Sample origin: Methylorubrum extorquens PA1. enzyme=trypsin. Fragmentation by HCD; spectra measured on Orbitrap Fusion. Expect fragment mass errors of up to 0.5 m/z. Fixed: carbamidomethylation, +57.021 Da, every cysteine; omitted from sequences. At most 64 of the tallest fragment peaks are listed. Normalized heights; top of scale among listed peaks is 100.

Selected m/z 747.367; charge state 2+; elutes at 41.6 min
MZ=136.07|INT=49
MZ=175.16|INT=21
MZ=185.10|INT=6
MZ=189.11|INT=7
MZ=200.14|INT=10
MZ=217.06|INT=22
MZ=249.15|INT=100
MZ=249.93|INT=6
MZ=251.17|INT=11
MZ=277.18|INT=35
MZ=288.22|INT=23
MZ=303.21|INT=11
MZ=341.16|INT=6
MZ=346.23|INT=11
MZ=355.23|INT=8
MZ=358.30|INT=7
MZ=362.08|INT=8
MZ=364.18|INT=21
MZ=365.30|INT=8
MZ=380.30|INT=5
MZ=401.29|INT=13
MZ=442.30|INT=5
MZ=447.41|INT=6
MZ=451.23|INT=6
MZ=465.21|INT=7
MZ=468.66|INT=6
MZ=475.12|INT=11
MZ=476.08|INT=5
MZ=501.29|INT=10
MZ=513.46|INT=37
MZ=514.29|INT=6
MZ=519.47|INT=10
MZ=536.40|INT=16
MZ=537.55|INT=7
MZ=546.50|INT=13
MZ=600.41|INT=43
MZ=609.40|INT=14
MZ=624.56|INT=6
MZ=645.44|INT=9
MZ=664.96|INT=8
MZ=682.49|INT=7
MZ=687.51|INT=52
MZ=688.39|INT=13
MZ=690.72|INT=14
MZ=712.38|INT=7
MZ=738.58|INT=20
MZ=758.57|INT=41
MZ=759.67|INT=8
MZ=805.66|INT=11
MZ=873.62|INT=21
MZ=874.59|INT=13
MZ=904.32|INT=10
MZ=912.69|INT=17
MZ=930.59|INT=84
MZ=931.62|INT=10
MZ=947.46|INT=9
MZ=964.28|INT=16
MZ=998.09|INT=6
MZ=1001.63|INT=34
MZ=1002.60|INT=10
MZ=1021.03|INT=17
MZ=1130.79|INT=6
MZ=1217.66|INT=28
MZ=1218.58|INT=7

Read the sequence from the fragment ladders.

Neutral precursor mass: 1492.719 Da, from m/z 747.367 at charge 2+.

With water plus a proton (19.018) as the starting point, the y ladder from the C-terminus reads:
y1 175.16: +156.14 = R
y2 303.21: +128.05 = K/Q
y4 513.46: +210.25 = a gap that may be L/I + P (this step gives no order)
y5 600.41: +86.95 = S
y6 687.51: +87.10 = S
y7 758.57: +71.06 = A
y8 873.62: +115.05 = D
y9 930.59: +56.97 = G
y10 1001.63: +71.04 = A
y11 1130.79: +129.16 = E
y12 1217.66: +86.87 = S
Step from the last y ion to MH+: 276.07 = a gap that may be E + F, or E + M(+15.99), or L/I + Y (this step gives no order)

The b ions, taken from the N-terminus, build up from a proton (1.007):
b2 277.18: +276.17 = a gap that may be E + F, or E + M(+15.99), or L/I + Y (this step gives no order)
b3 364.18: +87.00 = S

The steps fix [276.17]SEAGDASS[210.25](K/Q)R, where a mass stands for residues that they leave open.

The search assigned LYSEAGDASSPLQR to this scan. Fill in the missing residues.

LY weighs 276.147, for the gap of 276.17.
PL weighs 210.137, for the gap of 210.25.
Its calculated mass is 1492.716 Da, and the precursor gives 1492.719.

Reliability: 99%
Assigned peaks: 136.07 -> imm(Y) | 175.16 -> y1+ | 249.15 -> a2+ | 277.18 -> b2+ | 303.21 -> y2+ | 346.23 -> b3-H2O+ | 364.18 -> b3+ | 465.21 -> a4+ | 501.29 -> y10++ | 513.46 -> y4+ | 514.29 -> y4+ iso1 | 536.40 -> a5+ | 546.50 -> b5-H2O+ | 600.41 -> y5+ | 609.40 -> y12++ | 687.51 -> y6+ | 688.39 -> y6+ iso1 | 738.58 -> prec-H2O++ | 758.57 -> y7+ | 759.67 -> y7+ iso1 | 873.62 -> y8+ | 874.59 -> y8+ iso1 | 930.59 -> y9+ | 931.62 -> y9+ iso1 | 1001.63 -> y10+ | 1002.60 -> y10+ iso1 | 1130.79 -> y11+ | 1217.66 -> y12+ | 1218.58 -> y12+ iso1